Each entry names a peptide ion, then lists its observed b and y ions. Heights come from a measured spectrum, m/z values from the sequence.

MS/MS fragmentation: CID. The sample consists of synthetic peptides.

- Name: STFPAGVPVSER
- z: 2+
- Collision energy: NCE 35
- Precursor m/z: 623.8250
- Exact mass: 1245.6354
Ion m/z  Relative  assignment
336.155  300  b3
391.194  300  y3
433.208  200  b4
456.251  9999  y9++
504.245  400  b5
529.785  7001  y10++
561.267  300  b6
587.315  5200  y5
660.335  1999  b7
686.383  400  y6
743.405  1300  y7
814.442  400  y8
856.456  100  b9
911.495  5097  y9
1058.563  100  y10

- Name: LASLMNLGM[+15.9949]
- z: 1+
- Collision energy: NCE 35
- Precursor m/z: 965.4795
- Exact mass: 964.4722
Ion m/z  Relative  assignment
336.159  886  y3
385.245  253  b4
450.202  3923  y4
516.285  633  b5
581.242  3796  y5
630.328  2152  b6
694.326  2912  y6
743.412  9999  b7
781.358  4809  y7
800.433  4050  b8
852.395  506  y8

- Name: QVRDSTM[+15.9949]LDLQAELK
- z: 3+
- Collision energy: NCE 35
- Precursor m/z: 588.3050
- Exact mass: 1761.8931
Ion m/z  Relative  assignment
228.134  200  b2
230.642  100  y4++
260.197  3798  y2
294.671  200  y5++
344.175  200  b6++
351.213  700  y6++
384.235  200  b3
389.239  1400  y3
408.727  4899  y7++
417.692  3899  b7++
460.277  5600  y4
465.269  4299  y8++
474.234  2099  b8++
499.262  300  b4
531.748  7402  b9++
538.786  3899  y9++
588.335  300  y5
632.826  300  y11++
652.319  3401  b11++
687.342  2400  b6
690.340  100  y12++
701.419  7997  y6
752.359  1700  b13++
768.390  2199  y13++
808.901  1700  b14++
816.446  9999  y7
817.925  2500  y14++
834.377  1400  b7
929.530  6098  y8
947.461  300  b8
1062.488  400  b9
1076.566  500  y9
1175.573  100  b10
1264.645  300  y11

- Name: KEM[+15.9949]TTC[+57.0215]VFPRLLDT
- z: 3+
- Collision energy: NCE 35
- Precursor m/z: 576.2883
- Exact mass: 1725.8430
Ion m/z  Relative  assignment
235.092  600  y2
304.141  100  b5++
357.711  700  y6++
384.157  300  b6++
431.245  1100  y7++
433.691  1800  b7++
461.261  200  y4
480.779  100  y8++
506.228  200  b4
507.225  5097  b8++
555.752  400  b9++
560.795  300  y9++
607.276  300  b5
617.362  100  y5
633.802  400  b10++
690.344  1200  b11++
714.414  4499  y6
746.886  9999  b12++
767.306  1100  b6
799.881  300  y13++
804.400  7299  b13++
861.483  1100  y7
866.375  3200  b7
960.551  200  y8
1013.443  500  b8

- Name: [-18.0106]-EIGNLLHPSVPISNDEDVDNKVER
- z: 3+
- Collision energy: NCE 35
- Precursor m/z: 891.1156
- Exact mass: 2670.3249
Ion m/z  Relative  assignment
304.162  200  y2
323.188  300  y5++
396.188  600  b4
403.230  500  y3
430.235  600  y7++
487.749  300  y8++
509.272  3601  b5
531.325  300  y4
552.270  600  y9++
609.784  200  y10++
622.356  500  b6
645.368  1000  y5
666.805  200  y11++
710.321  1300  y12++
759.415  3601  b7
760.395  2600  y6
766.863  200  y13++
784.907  100  b15++
815.389  4699  y14++
856.468  100  b8
859.463  1200  y7
864.924  400  y15++
908.440  600  y16++
943.500  200  b9
956.966  9999  y17++
974.490  1000  y8
1013.989  200  b19++
1025.495  3999  y18++
1042.568  2500  b10
1082.037  1000  y19++
1103.533  700  y9
1138.579  300  y20++
1139.621  200  b11
1184.593  200  b22++
1218.560  500  y10
1249.114  500  b23++
1252.705  800  b12
1332.603  300  y11
1339.737  200  b13
1419.635  600  y12
1568.807  300  b15
1629.771  200  y14
1812.876  200  b17
1815.872  100  y16

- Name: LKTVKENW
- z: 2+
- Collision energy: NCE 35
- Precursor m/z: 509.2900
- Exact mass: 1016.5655
Ion m/z  Relative  assignment
205.097  1372  y1
242.186  1568  b2
319.140  980  y2
343.234  392  b3
350.224  2744  b6++
407.245  7450  b7++
442.302  2353  b4
448.183  392  y3
452.748  392  y7++
570.397  980  b5
576.278  2157  y4
675.346  2157  y5
699.440  784  b6
776.394  9999  y6
813.483  1765  b7

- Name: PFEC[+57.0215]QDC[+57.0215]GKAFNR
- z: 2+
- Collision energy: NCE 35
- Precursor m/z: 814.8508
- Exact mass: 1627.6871
Ion m/z  Relative  assignment
245.128  400  b2
289.162  700  y2
374.171  1300  b3
426.711  200  y7++
436.230  1999  y3
507.267  4599  y4
534.202  1000  b4
548.254  200  y9++
597.239  100  b10++
628.269  2300  y10++
635.362  1100  y5
662.260  900  b5
692.384  5800  y6
692.790  1700  y11++
766.324  3999  y12++
777.287  6498  b6
852.414  9999  y7
937.318  400  b7
967.441  3501  y8
994.339  300  b8
1095.500  2199  y9
1122.434  3000  b9
1193.471  1300  b10
1255.531  3401  y10
1340.540  1100  b11
1384.573  1600  y11
1454.583  900  b12
1531.642  200  y12

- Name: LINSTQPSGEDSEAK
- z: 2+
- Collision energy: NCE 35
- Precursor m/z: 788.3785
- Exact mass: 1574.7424
Ion m/z  Relative  assignment
341.218  300  b3
428.250  200  b4
434.225  200  y4
529.298  300  b5
549.251  300  y5
657.357  1800  b6
675.294  2800  y13++
731.836  300  y14++
735.316  500  y7
822.348  200  y8
919.400  9999  y9
1027.505  100  b10
1047.459  1300  y10
1142.532  200  b11
1148.507  1000  y11
1235.539  900  y12
1349.582  600  y13
1358.607  200  b13
1429.644  200  b14

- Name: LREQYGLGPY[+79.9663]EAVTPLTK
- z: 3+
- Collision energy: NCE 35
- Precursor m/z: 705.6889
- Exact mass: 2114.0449
Ion m/z  Relative  assignment
248.160  200  y2
270.192  200  b2
329.710  200  y6++
345.682  100  b5++
361.245  100  y3
365.229  100  y7++
374.193  500  b6++
399.235  300  b3
429.750  100  y8++
430.735  200  b7++
458.297  1999  y4
459.246  600  b8++
507.772  200  b9++
527.294  800  b4
551.265  200  y9++
559.345  3000  y5
599.791  9999  y10++
628.302  8798  y11++
629.287  1400  b10++
658.413  2199  y6
684.844  3100  y12++
690.357  2700  b5
693.808  4199  b11++
713.355  300  y13++
729.451  3000  y7
747.378  500  b6
778.861  2300  b13++
794.887  800  y14++
829.385  1800  b14++
858.493  700  y8
860.462  5000  b7
877.911  500  b15++
917.484  4599  b8
923.437  600  y16++
934.453  1400  b16++
984.977  400  b17++
1001.488  200  y17++
1101.523  200  y9
1198.576  500  y10
1255.597  200  y11

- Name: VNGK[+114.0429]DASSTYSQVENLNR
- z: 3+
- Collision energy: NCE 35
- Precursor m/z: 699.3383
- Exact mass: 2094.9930
Ion m/z  Relative  assignment
214.119  200  b2
289.162  1899  y2
372.704  200  y6++
393.691  100  b7++
402.246  1100  y3
436.733  400  y7++
480.249  900  y8++
487.731  200  b9++
513.278  700  b4
516.289  4099  y4
561.781  800  y9++
569.262  1200  b10++
612.304  1200  y10++
628.305  2500  b5
645.331  9999  y5
655.820  1100  y11++
676.807  3000  b12++
726.342  3401  b13++
734.855  300  y13++
744.400  5000  y6
786.374  1100  b7
790.863  1800  b14++
792.368  300  y14++
847.884  1200  b15++
872.458  1800  y7
873.406  1000  b8
904.427  3899  b16++
941.948  1999  y16++
959.490  2600  y8
961.448  1300  b17++
974.454  1200  b9
998.970  400  y17++
1122.554  600  y9
1137.517  900  b10
1224.549  400  b11
1352.608  200  b12